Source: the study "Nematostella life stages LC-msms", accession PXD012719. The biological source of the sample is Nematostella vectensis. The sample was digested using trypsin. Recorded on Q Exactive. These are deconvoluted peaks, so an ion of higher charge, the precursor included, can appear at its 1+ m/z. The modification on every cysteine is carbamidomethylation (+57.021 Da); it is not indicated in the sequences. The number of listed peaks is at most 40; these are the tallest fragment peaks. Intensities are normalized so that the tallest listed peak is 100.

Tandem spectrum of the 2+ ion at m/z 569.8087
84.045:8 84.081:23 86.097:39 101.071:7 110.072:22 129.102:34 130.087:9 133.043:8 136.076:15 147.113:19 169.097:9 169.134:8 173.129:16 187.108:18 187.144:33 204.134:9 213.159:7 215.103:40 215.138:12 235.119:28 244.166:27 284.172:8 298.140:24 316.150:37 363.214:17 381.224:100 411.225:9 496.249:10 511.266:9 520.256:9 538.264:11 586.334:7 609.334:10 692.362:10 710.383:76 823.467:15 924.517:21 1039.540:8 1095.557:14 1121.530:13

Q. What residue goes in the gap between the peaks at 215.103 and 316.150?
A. Gap of 101.047 observed, consistent with residue mass 101.048 for threonine (T).

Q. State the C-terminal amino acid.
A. Lysine (K)

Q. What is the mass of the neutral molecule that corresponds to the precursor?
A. 1137.603 Da, which is the difference m/z − 1.00728 multiplied by 2.

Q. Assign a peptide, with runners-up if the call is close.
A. VDTITIDPHK
Conf.: very strong

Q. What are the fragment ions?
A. 84.081 [immonium K-NH3], 86.097 [immonium L/I], 110.072 [immonium H], 129.102 [y1-H2O], 130.087 [y1-NH3], 147.113 [y1], 187.108 [a2], 187.144 [internal TI-CO], 215.103 [b2], 215.138 [internal TI], 235.119 [internal PH], 284.172 [y2], 298.140 [b3-H2O], 316.150 [b3], 363.214 [y3-H2O], 381.224 [y3], 411.225 [b4-H2O], 496.249 [y4], 511.266 [y9-H2O^2], 609.334 [y5], 710.383 [y6], 823.467 [y7], 924.517 [y8], 1039.540 [y9]

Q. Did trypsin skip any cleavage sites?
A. There are none.

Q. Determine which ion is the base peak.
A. Identity of m/z 381.224: y3 - the last 3 residues (PHK), charge 1+.

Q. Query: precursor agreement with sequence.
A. Calculated m/z: 569.8088; error: -0.1 ppm.